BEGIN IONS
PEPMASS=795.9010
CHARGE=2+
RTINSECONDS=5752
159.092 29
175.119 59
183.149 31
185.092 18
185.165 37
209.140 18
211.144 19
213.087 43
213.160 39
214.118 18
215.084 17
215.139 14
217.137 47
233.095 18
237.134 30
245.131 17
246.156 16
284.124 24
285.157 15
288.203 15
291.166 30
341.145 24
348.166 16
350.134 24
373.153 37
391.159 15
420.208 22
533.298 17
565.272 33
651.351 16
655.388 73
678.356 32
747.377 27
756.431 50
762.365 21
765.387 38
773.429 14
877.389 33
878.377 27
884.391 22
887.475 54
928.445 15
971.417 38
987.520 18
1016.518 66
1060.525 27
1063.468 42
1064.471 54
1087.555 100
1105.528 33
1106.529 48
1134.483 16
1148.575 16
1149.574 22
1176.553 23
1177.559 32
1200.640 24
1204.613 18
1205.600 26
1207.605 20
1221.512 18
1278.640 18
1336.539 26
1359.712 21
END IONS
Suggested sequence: SAMTLAEMTPALQAR
Confidence: very high
Lower-ranked matches: n/a
PTMs: none
Chemical formula: C66H115N19O22S2
Monoisotopic mass: 1589.7905 Da
Error: -1.9 ppm
Bond coverage: 9 of 14
Protein match: Peptidase M23 domain-containing protein (SPO3811, Q5LLW0)
Residues: 125-139
Organism: Ruegeria pomeroyi
Measured neutral mass: 1589.787 Da
Residues the ladder does not order: S1-M3, P10-Q13
Matched peaks:
  1087.555 y10
  655.388 y6
  1016.518 y9
  175.119 y1
  887.475 y8
  756.431 y7
  373.153 b4-H2O
  1200.640 y11
  246.156 y2
  651.351 y12(2+)
Apparently also in the isolation window: AAIDSYSGFFENDR [z=2] - y7 884.391, y8 971.417, y9 1134.483, y10 1221.512, y11 1336.539

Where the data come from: The study covers Alteromonas macleodii and Ruegeria pomeroyi DSS-3. Experimental condition: strain: DSS-3; material: cells; medium: glucose + acetate. Digestion: trypsin. MS used: Orbitrap Fusion.